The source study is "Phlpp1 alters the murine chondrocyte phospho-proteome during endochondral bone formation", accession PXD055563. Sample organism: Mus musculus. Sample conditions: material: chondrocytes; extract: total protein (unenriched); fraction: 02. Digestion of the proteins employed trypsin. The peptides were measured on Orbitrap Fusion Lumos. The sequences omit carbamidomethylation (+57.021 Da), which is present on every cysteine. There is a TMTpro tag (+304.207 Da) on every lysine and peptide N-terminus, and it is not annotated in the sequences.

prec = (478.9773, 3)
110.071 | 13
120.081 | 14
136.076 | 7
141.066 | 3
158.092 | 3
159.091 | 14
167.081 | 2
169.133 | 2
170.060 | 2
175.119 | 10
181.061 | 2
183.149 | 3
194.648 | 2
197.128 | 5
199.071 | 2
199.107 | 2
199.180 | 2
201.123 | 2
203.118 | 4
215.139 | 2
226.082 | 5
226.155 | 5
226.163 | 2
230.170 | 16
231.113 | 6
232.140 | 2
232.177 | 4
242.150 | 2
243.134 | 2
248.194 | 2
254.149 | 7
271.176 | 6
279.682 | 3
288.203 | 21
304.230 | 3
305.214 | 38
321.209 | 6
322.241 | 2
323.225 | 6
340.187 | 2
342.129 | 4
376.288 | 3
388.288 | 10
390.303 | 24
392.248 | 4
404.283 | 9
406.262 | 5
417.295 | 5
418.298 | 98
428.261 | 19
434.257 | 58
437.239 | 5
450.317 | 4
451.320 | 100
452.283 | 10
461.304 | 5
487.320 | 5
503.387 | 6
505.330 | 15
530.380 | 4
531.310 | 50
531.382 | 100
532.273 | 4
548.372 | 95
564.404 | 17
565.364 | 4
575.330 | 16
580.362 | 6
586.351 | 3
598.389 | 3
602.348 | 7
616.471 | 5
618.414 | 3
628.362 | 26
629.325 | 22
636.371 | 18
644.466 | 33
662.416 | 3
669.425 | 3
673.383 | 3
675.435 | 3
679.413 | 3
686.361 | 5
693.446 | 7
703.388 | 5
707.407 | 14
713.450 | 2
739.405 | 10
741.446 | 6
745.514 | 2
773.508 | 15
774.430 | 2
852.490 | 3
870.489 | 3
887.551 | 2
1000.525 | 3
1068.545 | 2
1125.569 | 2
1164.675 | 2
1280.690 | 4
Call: LLLENPK
Match confidence: probable
Monoisotopic mass: 1433.9103 Da
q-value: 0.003
Labelled peaks: int. LE-CO (215.14), y1²⁺ (226.16), int. LE (243.13), cleaved tag (305.21), a1 (390.30), b1 (418.30), y1 (451.32), a2 (503.39), b2 (531.38), y2 (548.37), a3 (616.47), b3 (644.47), y3 (662.42), a4 (745.51), b4 (773.51), y4-NH3 (774.43), b5 (887.55)